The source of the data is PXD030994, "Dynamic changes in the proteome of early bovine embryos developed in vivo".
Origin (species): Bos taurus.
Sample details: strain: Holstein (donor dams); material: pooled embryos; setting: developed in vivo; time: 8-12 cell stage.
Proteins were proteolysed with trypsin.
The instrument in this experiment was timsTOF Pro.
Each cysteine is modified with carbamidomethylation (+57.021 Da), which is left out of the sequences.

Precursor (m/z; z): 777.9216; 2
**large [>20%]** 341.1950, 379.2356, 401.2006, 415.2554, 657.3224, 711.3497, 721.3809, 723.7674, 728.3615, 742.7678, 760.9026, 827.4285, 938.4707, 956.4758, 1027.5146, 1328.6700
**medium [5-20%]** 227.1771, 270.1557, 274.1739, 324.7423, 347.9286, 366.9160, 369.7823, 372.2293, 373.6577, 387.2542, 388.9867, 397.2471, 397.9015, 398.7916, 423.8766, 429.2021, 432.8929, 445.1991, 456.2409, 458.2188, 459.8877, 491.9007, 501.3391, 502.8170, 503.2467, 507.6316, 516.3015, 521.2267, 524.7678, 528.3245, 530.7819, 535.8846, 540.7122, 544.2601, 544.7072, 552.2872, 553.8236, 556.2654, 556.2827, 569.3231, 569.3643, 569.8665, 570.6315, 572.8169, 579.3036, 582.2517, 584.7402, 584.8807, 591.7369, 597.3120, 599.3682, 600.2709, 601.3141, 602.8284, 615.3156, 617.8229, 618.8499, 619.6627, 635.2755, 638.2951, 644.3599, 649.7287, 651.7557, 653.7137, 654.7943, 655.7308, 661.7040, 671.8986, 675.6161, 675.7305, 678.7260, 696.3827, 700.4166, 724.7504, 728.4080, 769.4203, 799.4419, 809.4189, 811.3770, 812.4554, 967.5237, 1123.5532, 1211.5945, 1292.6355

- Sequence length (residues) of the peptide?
  Length: 15 residues.

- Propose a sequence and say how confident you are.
  ILTSLAEVATTNGHK
Estimated probability: 99%

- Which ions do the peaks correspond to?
  - b2, 227.1771
- y3, 341.1950
- a4, 387.2542
- b4-18, 397.2471
- internal SLAE, 401.2006
- b4, 415.2554
- y5, 556.2827
- b6, 599.3682
- y6, 657.3224
- a7, 700.4166
- y7-17, 711.3497
- y14^2+, 721.3809
- y7, 728.3615
- b7, 728.4080
- prec-17^2+, 769.4203
- y8-18, 809.4189
- y8, 827.4285
- y9-18, 938.4707
- y9, 956.4758
- y10, 1027.5146
- y11-17, 1123.5532
- y13, 1328.6700

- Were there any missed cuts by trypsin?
  None were missed.

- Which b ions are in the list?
  b2, b4, b6 and b7.

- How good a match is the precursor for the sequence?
  Since the calculated m/z is 777.9279, the error works out to -8.1 ppm.

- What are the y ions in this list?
  y3, y5, y6, y7, y8, y9, y10, y13 and y14.